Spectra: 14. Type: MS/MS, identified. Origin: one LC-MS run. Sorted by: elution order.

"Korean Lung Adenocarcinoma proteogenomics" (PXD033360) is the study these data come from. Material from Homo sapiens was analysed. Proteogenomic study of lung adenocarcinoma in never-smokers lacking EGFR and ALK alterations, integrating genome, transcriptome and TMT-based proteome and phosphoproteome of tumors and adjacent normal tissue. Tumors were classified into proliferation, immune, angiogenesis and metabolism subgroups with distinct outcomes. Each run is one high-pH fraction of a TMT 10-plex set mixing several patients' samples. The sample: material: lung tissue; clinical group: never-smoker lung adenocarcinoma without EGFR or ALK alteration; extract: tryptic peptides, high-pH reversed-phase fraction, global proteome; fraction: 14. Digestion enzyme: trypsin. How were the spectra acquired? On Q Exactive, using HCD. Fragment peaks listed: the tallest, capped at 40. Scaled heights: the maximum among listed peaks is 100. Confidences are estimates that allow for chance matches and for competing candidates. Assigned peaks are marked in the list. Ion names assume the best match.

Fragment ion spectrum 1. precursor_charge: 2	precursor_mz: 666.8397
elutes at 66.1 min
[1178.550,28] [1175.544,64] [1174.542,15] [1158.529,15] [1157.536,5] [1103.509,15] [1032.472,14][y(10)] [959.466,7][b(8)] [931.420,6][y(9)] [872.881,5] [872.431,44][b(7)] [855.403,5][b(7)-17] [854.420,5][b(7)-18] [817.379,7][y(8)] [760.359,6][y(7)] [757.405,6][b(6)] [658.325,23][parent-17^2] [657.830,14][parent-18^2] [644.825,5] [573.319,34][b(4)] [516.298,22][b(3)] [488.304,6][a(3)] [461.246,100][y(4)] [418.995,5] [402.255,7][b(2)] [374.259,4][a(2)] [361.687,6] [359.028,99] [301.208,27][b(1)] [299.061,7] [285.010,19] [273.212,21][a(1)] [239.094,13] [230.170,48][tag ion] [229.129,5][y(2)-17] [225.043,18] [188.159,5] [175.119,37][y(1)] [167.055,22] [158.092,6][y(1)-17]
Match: (tmt)-ATNGPSDSQAR (prob. 0.99)
Calculated mass: 1331.6632 Da; Explained intensity: 57%; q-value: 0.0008; Residues whose order the peaks leave open: P5-S6, Q9-A10

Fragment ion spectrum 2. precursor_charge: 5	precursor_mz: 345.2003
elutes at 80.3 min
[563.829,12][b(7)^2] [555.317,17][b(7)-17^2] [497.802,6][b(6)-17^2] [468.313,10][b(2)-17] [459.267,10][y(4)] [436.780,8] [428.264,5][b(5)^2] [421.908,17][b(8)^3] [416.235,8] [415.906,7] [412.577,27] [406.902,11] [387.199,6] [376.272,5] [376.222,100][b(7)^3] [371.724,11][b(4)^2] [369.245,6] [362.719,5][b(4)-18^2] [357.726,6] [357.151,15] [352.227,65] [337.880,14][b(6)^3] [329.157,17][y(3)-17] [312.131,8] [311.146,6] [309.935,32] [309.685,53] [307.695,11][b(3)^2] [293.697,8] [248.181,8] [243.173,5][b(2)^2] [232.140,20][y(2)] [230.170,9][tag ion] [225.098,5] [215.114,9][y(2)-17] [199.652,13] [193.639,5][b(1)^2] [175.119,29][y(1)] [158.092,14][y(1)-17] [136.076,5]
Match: (tmt)-RVEQIRDHINGR (prob. 0.99)
Calculated mass: 1720.9648 Da; Explained intensity: 52%; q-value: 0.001; Residues whose order the peaks leave open: I9-N10

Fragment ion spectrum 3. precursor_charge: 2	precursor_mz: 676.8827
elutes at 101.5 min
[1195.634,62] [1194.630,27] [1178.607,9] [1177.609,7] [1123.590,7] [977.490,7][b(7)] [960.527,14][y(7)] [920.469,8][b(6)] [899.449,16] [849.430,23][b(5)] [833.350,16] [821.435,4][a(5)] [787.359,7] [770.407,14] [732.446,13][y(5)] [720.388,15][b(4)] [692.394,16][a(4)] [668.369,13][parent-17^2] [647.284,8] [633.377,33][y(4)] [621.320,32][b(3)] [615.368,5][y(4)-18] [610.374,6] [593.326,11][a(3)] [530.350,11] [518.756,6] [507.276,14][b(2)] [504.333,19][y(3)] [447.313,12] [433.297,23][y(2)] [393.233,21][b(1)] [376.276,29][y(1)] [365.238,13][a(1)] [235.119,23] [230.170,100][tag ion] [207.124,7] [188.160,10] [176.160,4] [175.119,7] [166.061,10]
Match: (tmt)-YNNVEAGK(tmt) (prob. 0.99)
Calculated mass: 1351.7502 Da; Explained intensity: 61%; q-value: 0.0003; Residues whose order the peaks leave open: none

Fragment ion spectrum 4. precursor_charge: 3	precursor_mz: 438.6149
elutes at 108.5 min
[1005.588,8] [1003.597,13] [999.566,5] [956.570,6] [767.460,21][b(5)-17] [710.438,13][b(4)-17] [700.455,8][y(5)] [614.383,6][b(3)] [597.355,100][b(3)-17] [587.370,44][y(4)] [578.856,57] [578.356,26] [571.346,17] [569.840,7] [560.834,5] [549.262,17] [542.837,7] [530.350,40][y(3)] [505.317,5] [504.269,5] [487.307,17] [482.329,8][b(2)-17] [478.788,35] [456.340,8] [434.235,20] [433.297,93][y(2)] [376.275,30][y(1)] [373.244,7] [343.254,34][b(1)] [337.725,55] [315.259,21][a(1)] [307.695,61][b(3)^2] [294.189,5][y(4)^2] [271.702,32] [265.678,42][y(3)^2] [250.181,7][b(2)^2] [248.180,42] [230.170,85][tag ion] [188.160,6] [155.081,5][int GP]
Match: (tmt)-LRDLGPGK(tmt) (prob. 0.99)
Calculated mass: 1312.8233 Da; Explained intensity: 61%; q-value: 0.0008; Residues whose order the peaks leave open: none

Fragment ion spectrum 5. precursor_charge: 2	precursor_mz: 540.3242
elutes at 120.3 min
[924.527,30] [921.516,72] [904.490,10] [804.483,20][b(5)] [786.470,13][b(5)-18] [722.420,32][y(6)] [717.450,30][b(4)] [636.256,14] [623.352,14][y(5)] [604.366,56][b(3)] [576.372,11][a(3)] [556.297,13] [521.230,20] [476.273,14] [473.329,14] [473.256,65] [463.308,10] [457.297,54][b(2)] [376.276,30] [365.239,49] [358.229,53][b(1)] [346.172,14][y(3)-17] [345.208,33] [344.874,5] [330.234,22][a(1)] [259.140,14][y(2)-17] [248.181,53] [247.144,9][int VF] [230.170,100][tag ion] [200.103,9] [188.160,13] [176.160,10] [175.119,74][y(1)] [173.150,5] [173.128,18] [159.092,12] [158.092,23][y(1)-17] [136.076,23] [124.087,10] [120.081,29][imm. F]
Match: (tmt)-QVFLSTR (prob. 0.90) or (tmt)-QVFISTR (prob. 0.10)
These differ only by I and L, which have the same mass.
Calculated mass: 1078.6338 Da; Explained intensity: 52%; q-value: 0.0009; Residues whose order the peaks leave open: none

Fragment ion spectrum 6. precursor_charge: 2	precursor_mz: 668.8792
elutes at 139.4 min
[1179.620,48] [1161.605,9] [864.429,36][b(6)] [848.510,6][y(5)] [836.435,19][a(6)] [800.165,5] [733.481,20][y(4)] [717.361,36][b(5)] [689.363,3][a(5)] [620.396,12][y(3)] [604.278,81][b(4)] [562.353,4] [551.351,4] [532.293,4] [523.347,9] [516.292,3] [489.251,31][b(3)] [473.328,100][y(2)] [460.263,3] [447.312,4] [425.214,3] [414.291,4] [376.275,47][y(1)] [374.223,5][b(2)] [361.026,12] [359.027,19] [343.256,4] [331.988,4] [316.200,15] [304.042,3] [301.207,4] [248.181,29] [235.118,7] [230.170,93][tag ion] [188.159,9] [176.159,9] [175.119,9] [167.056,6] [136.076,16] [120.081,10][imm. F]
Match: (tmt)-SGDDLFPK(tmt) (prob. 0.99)
Calculated mass: 1335.7440 Da; Explained intensity: 67%; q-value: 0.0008; Residues whose order the peaks leave open: S1-G2

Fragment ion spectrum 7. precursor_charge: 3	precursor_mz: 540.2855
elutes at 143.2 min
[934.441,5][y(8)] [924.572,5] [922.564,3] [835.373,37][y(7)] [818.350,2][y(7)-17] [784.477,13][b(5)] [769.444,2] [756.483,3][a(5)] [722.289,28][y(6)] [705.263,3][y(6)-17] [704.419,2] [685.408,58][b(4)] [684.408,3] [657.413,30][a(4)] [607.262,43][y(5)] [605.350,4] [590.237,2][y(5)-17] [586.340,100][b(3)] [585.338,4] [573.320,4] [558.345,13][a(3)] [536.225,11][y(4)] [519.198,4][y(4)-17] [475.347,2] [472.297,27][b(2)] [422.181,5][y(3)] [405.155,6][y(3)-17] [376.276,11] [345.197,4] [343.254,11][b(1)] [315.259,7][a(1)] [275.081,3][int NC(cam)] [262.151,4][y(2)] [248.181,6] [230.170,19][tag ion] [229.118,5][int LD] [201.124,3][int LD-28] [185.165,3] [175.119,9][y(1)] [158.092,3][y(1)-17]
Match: (tmt)-IENVVLDANC(cam)SR (prob. 0.99)
Calculated mass: 1617.8347 Da; Explained intensity: 89%; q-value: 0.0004; Residues whose order the peaks leave open: none

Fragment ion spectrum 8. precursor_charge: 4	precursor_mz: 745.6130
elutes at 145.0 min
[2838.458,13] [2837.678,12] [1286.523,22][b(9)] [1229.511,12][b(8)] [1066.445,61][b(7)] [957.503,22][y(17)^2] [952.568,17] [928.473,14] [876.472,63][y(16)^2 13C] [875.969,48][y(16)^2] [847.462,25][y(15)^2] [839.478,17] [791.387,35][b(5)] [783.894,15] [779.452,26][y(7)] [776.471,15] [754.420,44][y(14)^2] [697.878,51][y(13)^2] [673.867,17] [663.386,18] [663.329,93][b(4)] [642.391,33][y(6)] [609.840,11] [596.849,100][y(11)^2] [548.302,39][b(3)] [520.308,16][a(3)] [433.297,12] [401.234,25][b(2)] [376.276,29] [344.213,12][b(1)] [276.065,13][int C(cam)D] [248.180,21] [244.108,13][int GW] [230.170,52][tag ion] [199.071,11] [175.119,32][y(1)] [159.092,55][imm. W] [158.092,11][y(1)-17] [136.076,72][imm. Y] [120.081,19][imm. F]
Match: (tmt)-NGFDQC(cam)DYGWLSDASVRHPVTVAR (prob. 0.99)
Calculated mass: 2978.4296 Da; Explained intensity: 82%; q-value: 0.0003; Residues whose order the peaks leave open: C6-D7, S12-D13, A14-R17, P19-A23

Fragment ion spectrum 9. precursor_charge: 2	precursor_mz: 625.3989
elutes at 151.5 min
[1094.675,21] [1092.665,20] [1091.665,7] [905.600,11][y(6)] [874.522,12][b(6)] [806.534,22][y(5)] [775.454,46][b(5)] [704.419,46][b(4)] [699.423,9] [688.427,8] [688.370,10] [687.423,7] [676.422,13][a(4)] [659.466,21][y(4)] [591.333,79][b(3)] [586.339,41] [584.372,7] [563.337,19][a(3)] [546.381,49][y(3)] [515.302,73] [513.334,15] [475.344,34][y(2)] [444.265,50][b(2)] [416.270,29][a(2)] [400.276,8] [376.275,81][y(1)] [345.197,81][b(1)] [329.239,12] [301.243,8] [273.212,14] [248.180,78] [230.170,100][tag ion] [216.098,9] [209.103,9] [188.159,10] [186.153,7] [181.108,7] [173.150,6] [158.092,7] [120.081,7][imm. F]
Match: (tmt)-DVFIAVK(tmt) (prob. 0.99)
Calculated mass: 1248.7848 Da; Explained intensity: 64%; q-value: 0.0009; Residues whose order the peaks leave open: none

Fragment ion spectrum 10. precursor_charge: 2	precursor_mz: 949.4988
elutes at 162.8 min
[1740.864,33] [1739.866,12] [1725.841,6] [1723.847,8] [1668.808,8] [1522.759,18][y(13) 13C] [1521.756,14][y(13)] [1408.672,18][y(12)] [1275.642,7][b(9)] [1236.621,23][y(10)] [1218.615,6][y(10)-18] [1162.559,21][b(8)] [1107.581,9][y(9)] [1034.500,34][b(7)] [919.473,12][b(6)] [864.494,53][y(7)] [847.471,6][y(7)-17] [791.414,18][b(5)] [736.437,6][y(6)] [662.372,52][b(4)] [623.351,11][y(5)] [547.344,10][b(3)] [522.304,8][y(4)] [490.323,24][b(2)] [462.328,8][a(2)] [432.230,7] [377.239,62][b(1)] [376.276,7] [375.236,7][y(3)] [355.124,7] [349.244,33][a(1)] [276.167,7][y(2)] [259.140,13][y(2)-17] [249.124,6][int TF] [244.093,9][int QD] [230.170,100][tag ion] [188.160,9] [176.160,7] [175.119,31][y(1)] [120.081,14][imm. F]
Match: (tmt)-FLGDEQDQITFVTR (prob. 0.99)
Calculated mass: 1896.9784 Da; Explained intensity: 86%; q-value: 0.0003; Residues whose order the peaks leave open: none

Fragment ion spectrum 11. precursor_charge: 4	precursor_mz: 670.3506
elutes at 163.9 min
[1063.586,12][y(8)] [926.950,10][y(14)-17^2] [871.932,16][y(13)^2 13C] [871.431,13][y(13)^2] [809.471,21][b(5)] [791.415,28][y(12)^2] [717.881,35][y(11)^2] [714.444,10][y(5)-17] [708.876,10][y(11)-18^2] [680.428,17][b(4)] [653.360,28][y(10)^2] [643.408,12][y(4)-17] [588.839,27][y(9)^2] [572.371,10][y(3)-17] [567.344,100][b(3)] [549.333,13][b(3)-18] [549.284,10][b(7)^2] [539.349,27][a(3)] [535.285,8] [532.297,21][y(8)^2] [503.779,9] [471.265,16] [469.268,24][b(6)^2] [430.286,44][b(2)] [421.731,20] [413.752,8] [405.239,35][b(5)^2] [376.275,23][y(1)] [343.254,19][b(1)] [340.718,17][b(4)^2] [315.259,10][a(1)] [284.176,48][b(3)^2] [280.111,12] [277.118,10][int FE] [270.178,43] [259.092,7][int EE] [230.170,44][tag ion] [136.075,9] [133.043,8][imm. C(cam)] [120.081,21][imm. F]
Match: (tmt)-ISHLEQC(cam)FEELSNMAAGRK(tmt) (prob. 0.99)
Calculated mass: 2677.3722 Da; Explained intensity: 85%; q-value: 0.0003; Residues whose order the peaks leave open: S12-R18

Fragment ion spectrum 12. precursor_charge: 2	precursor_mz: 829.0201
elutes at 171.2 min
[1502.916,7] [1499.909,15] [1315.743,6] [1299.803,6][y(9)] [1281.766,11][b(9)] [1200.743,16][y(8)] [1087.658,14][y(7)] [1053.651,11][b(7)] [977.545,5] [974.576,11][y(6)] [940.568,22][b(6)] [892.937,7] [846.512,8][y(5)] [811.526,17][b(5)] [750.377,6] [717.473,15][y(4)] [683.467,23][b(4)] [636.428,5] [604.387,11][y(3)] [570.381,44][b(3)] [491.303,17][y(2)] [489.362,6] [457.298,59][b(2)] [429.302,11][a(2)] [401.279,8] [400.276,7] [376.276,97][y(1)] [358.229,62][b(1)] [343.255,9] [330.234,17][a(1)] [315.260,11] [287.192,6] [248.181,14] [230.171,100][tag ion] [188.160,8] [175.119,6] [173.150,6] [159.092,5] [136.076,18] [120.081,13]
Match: (tmt)-QVILQELLDK(tmt) (prob. 0.99)
Calculated mass: 1656.0228 Da; Explained intensity: 77%; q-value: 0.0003; Residues whose order the peaks leave open: none

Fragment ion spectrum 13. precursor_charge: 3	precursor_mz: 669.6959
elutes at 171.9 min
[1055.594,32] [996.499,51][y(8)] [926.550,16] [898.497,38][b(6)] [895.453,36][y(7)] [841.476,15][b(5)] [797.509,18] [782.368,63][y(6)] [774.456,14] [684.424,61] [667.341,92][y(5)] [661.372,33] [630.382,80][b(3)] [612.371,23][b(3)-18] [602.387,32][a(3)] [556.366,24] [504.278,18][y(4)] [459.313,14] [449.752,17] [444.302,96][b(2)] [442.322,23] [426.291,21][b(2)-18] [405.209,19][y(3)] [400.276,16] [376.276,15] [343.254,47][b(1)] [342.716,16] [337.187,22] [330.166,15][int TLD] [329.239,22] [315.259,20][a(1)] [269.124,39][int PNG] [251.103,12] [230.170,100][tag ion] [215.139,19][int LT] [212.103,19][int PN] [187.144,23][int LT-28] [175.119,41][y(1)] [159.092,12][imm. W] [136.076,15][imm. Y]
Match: (tmt)-ITWPNGLTLDYVTER (prob. 0.99)
Calculated mass: 2006.0676 Da; Explained intensity: 72%; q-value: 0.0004; Residues whose order the peaks leave open: P4-N5, T13-E14

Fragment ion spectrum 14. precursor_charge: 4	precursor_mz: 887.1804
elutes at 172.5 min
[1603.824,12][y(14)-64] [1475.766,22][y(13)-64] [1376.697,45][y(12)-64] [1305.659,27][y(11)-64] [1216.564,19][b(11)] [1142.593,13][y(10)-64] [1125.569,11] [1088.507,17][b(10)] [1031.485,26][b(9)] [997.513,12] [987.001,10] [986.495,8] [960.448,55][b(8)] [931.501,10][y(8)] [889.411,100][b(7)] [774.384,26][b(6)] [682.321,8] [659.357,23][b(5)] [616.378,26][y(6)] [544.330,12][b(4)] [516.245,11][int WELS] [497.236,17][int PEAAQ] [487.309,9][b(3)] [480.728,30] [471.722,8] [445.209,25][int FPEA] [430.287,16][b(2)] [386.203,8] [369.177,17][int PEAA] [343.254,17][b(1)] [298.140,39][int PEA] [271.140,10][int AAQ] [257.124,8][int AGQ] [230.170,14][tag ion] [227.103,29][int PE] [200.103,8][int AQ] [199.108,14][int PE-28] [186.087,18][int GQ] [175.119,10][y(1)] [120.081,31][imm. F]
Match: (tmt)-LSGGDDDAAGQFFPEAAQVAYQM(ox)WELSAVAR (prob. 0.90)
Calculated mass: 3544.6772 Da; Explained intensity: 88%; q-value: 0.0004; Residues whose order the peaks leave open: F12-M23, W24-E25, L26-A30